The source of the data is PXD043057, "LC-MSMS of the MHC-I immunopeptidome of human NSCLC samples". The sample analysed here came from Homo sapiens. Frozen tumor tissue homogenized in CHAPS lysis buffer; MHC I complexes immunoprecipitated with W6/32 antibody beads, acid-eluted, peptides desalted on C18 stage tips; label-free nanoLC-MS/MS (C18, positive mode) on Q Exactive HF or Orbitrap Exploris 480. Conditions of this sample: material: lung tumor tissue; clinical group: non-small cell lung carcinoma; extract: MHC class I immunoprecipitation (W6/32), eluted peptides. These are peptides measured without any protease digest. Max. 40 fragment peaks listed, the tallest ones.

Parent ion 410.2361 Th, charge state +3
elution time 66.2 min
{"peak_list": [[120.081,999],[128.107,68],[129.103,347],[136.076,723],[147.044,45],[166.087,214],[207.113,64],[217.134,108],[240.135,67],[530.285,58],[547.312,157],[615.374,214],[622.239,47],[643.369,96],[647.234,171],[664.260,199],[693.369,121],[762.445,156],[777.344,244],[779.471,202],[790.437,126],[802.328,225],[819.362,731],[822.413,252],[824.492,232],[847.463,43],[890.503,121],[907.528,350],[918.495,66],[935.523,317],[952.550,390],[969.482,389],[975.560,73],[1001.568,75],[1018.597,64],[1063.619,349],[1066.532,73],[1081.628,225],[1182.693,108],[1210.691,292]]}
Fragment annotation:
ion	m/z
y1 +F	166.09
b4	547.31
b7 +IFQ	935.52
b8 +K	1063.62
b4-NH3	530.29
b5-NH3	643.37
b6-NH3	790.44
b7-NH3	918.50
a2	207.11
a7	907.53
imm. F	120.08
imm. Y	136.08
Putative IDs:
* AYRRIFQKF (prob. 0.90)
PTMs: none
Chemical formula: C59H89N17O12
Calculated monoisotopic mass: 1227.6877 Da
Precursor error: -1.0 ppm
Cleavages seen: 3 of 8
Taxon: Homo sapiens
Observed mass: 1227.686 Da
Order taken from the database: A1-R4, I5-Q7